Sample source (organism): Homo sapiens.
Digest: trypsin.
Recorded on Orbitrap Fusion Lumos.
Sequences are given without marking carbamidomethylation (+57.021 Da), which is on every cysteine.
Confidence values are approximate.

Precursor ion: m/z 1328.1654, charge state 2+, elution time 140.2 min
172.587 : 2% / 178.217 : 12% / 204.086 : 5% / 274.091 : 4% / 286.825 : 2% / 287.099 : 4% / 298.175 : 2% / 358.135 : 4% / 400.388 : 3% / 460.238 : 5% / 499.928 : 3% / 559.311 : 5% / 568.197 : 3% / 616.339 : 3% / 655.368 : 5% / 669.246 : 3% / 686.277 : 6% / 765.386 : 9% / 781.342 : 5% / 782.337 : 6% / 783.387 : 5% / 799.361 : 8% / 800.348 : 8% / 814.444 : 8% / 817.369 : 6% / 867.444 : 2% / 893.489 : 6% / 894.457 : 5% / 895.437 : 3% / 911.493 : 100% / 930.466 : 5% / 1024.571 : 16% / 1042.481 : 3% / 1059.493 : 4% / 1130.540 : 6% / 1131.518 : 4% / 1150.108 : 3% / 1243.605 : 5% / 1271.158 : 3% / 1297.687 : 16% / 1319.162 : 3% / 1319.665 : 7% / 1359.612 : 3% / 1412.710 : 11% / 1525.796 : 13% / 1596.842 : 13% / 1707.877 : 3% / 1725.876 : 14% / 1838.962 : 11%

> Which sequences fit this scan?
DGNASGTTLLEALDCILPPTRPTDK (confidence 99%)

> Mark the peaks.
287.10 → b3+
358.14 → b4+
460.24 → y4+
616.34 → y5+
686.28 → b8-H2O+
799.36 → b9-H2O+
800.35 → b9-NH3+
814.44 → y7+
817.37 → b9+
893.49 → y8-H2O+
894.46 → y8-NH3+
911.49 → y8+
930.47 → b10+
1024.57 → y9+
1042.48 → b11-NH3+
1059.49 → b11+
1130.54 → b12+
1243.61 → b13+
1297.69 → y11+
1319.16 → precursor-H2O++
1319.67 → precursor-NH3++
1412.71 → y12+
1525.80 → y13+
1596.84 → y14+
1707.88 → y15-H2O+
1725.88 → y15+
1838.96 → y16+